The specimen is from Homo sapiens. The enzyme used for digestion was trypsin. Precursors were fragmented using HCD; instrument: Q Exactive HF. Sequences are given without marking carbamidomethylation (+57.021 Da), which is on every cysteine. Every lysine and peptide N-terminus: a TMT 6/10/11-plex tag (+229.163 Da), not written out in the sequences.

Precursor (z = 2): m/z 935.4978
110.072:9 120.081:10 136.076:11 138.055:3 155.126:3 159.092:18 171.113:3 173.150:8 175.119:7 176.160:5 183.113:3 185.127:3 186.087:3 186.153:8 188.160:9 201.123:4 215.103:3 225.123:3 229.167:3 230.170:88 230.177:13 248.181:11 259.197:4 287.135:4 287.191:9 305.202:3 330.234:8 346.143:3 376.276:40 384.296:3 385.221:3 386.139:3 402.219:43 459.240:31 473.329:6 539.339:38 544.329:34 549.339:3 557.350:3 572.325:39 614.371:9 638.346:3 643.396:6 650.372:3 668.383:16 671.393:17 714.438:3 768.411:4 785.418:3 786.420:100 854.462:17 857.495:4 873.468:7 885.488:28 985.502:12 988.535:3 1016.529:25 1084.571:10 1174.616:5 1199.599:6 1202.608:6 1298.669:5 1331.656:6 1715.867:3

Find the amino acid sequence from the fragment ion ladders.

With m/z 935.4978 and charge 2+, the precursor has a neutral mass of 1868.981 Da.

y ions in order from the C-terminus, measured from water plus a proton (19.018):
y1 376.276: +357.258 = K(+229.16)
y2 539.339: +163.063 = Y
y3 668.383: +129.044 = E
y4 854.462: +186.079 = W
y5 985.502: +131.040 = M
y6 1084.571: +99.069 = V
y7 1199.599: +115.028 = D
y8 1298.669: +99.070 = V
The gap from the last y ion to the whole peptide (MH+) is 571.32, which corresponds to a stretch of undetermined residues

b series from the N-terminal end, starting value H+ (1.007):
b1 287.191: +286.184 = G with the terminal +229.16
b2 402.219: +115.028 = D
b3 459.240: +57.021 = G
b4 572.325: +113.085 = L/I
b5 671.393: +99.068 = V
b6 786.420: +115.027 = D
b7 885.488: +99.068 = V
b8 1016.529: +131.041 = M
b9 1202.608: +186.079 = W
b10 1331.656: +129.048 = E
The gap from the last b ion to the whole peptide (MH+, less water) is 520.32, which corresponds to maybe K(+229.16) + Y; order not shown

We match the spectrum to GDGLVDVMWEYK, calculated mass 1868.975 Da. The ladders do not distinguish L from I.

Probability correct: 0.99
Assigned peaks: y1 = 376.276, y2 = 539.339, y3 = 668.383, y4 = 854.462, y5 = 985.502, y6 = 1084.571, y7 = 1199.599, y8 = 1298.669, b1 = 287.191, b2 = 402.219, b3 = 459.240, b4 = 572.325, b5 = 671.393, b6 = 786.420, b7 = 885.488, b8 = 1016.529, b9 = 1202.608, b10 = 1331.656, y3-H2O = 650.372, b6-H2O = 768.411, a1 = 259.197, a4 = 544.329, a5 = 643.396, a7 = 857.495, a8 = 988.535, a9 = 1174.616, int GL = 171.113, int VD = 215.103, int DVM = 346.143, imm(Y) = 136.076, imm(W) = 159.092, whole tag = 230.170